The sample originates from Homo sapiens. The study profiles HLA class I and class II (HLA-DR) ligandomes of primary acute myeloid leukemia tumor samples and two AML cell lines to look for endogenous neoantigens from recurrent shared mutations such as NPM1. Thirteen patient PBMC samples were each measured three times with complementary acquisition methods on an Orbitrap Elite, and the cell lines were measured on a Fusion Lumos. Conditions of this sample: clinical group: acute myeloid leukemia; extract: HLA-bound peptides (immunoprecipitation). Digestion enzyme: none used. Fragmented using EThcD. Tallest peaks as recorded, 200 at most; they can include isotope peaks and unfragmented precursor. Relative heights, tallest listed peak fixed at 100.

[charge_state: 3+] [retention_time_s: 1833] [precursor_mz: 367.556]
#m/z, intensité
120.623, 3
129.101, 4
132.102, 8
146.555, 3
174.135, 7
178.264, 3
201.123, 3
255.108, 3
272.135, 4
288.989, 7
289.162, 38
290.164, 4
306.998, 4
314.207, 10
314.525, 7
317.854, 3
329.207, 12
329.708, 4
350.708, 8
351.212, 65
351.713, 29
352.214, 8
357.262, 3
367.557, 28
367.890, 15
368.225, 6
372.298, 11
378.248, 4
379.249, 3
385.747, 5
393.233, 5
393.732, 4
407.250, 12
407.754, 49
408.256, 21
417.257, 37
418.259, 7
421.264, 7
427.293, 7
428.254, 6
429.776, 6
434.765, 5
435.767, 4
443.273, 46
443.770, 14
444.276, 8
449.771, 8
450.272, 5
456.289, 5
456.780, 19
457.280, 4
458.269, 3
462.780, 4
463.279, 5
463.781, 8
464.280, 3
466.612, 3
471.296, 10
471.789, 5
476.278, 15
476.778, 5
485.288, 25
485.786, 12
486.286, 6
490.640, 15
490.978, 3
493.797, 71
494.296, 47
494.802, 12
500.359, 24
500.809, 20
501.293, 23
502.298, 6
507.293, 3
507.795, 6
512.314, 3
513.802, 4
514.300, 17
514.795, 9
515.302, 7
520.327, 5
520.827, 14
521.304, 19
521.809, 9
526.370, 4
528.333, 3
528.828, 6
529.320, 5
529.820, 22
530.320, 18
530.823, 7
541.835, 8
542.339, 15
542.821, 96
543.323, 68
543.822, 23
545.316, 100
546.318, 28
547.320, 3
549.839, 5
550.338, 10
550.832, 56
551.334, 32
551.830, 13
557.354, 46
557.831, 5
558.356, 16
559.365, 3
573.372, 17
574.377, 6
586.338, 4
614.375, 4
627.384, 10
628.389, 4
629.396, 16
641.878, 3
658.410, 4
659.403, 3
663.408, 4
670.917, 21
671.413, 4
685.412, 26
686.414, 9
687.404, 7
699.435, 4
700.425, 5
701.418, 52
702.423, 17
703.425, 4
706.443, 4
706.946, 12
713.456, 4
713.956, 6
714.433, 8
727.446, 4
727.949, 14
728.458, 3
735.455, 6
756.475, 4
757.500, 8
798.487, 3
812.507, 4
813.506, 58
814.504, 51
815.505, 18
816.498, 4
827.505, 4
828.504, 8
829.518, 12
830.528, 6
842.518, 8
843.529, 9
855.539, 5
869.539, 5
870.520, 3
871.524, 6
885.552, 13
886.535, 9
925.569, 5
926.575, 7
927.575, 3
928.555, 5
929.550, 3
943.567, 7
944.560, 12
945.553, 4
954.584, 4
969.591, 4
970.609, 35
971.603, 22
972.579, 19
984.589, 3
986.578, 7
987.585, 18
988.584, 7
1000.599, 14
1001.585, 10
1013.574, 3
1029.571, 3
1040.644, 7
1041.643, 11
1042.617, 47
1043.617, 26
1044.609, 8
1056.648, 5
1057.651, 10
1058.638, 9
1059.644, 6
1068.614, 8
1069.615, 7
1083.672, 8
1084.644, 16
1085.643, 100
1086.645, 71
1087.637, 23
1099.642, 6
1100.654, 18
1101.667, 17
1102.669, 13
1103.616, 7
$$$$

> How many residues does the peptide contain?
A total of 9 residues.

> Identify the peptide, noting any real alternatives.
DRKQRLATL
Match confidence: near certain

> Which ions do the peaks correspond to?
m/z 132.102: y1
m/z 573.372: y5
m/z 829.518: y7
m/z 557.354: z5
m/z 685.412: z6
m/z 813.506: z7
m/z 272.135: b2
m/z 434.765: b7++
m/z 485.288: b8++
m/z 289.162: c2
m/z 417.257: c3
m/z 407.754: c6++
m/z 443.273: c7++
m/z 986.578: c8
m/z 493.797: c8++
m/z 812.507: y7-NH3
m/z 255.108: b2-NH3
m/z 476.278: b8-H2O++
m/z 367.557: precursor+++
m/z 550.832: precursor++
m/z 1100.654: precursor
m/z 290.164: c2 isotope
m/z 367.890: precursor+++ isotope
m/z 368.225: precursor+++ 2nd isotope
m/z 408.256: c6++ isotope
m/z 418.259: c3 isotope
m/z 443.770: c7++ isotope
m/z 444.276: c7++ 2nd isotope
m/z 476.778: b8-H2O++ isotope
m/z 485.786: b8++ isotope
m/z 486.286: b8++ 2nd isotope
m/z 494.296: c8++ isotope
m/z 494.802: c8++ 2nd isotope
m/z 551.334: precursor++ isotope
m/z 551.830: precursor++ 2nd isotope
m/z 558.356: z5 isotope
m/z 574.377: y5 isotope
m/z 686.414: z6 isotope
m/z 814.504: z7 isotope
m/z 815.505: z7 2nd isotope
m/z 830.528: y7 isotope
m/z 1101.667: precursor isotope
m/z 1102.669: precursor 2nd isotope

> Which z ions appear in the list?
z5, z6 and z7.